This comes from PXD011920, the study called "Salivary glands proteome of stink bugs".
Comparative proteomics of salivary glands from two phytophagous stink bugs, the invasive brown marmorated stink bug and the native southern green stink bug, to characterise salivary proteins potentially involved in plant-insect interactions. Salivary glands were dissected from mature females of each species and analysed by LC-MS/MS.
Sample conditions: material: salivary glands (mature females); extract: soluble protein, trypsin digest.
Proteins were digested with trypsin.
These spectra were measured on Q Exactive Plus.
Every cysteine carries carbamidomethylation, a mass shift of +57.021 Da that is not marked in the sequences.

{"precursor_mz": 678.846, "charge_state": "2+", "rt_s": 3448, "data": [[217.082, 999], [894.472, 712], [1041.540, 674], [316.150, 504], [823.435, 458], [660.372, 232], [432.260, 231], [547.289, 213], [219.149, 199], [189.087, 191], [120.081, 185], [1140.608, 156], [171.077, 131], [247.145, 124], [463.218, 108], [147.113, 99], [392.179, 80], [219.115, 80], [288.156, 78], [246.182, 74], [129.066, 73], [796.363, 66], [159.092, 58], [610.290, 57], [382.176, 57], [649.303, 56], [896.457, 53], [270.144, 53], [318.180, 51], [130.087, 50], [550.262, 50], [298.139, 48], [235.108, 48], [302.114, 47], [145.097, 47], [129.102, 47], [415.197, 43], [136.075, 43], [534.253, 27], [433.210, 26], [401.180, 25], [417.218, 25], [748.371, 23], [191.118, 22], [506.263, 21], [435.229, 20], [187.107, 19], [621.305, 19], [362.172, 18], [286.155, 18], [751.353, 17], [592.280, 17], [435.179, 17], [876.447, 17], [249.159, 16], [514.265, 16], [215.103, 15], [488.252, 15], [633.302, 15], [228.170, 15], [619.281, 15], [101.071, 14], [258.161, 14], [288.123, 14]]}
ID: TDVFAYIDWVK
Assignment confidence: very high
Alternative assignments: none found
Formula: C66H93N13O18
Monoisotopic mass: 1355.6762 Da
Intensity explained: 88%
Backbone bonds with an ion: 9 of 10
Fragment ions:
120.081,imm F
129.102,y1-H2O
130.087,y1-NH3
136.075,imm Y
147.113,y1
159.092,imm W
187.107,int DV-CO
189.087,a2
191.118,int FA-CO
215.103,int DV
217.082,b2
219.115,int FA
219.149,int VF-CO
228.170,y2-H2O
235.108,int AY
246.182,y2
247.145,int VF
258.161,int WV-CO
286.155,int WV
288.156,a3
298.139,b3-H2O
302.114,int DW
316.150,b3
318.180,int VFA
362.172,int DVF
382.176,int FAY
392.179,int YID
401.180,int DWV
415.197,int IDW
432.260,y3
433.210,int DVFA
463.218,b4
506.263,a5
514.265,int IDWV
534.253,b5
547.289,y4
660.372,y5
823.435,y6
894.472,y7
1041.540,y8
1140.608,y9